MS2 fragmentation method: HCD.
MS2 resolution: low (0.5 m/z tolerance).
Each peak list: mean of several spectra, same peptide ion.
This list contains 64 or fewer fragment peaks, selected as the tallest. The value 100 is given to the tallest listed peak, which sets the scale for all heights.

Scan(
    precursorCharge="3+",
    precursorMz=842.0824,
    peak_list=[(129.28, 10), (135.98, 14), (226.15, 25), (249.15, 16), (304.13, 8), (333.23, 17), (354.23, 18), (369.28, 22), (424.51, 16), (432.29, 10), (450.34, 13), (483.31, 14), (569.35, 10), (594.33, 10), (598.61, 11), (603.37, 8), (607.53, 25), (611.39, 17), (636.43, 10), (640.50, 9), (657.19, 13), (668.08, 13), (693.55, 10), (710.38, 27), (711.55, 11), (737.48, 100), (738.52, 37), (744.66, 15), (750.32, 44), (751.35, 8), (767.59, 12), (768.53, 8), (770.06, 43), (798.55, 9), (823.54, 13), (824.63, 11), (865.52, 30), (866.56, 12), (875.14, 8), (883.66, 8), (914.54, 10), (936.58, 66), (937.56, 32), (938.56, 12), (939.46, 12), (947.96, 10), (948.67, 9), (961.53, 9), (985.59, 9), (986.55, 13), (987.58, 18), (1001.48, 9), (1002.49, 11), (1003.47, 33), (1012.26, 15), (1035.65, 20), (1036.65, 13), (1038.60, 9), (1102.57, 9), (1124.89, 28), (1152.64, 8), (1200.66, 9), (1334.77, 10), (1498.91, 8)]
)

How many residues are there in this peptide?
The peptide has 23 residues.

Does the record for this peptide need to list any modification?
No, none.

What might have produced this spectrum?
FEPQQEQVGFGNQVAQPAHVASR
Est. probability: 99%

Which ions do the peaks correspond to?
333.23	y3
432.29	y4
569.35	y5
640.50	y6
737.48	y7
369.28	y7 2+
865.52	y8
936.58	y9
1035.65	y10
1334.77	y13
668.08	y13 2+
770.06	y15 2+
883.66	y17 2+
947.96	y18 2+
1012.26	y19 2+
1124.89	y21 2+
750.32	y21 3+
986.55	b8
249.15	a2
738.52	y7 iso1
866.56	y8 iso1
937.56	y9 iso1
1036.65	y10 iso1

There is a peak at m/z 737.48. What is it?
For m/z 737.48, the assignment is y7: the last 7 residues (PAHVASR), charge 1+.

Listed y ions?
y3, y4, y5, y6, y7, y8, y9, y10, y13, y15, y17, y18, y19 and y21.

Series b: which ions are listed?
b8.

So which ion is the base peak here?
Assignment for m/z 737.48: y7, i.e. the last 7 residues (PAHVASR), charge 1+.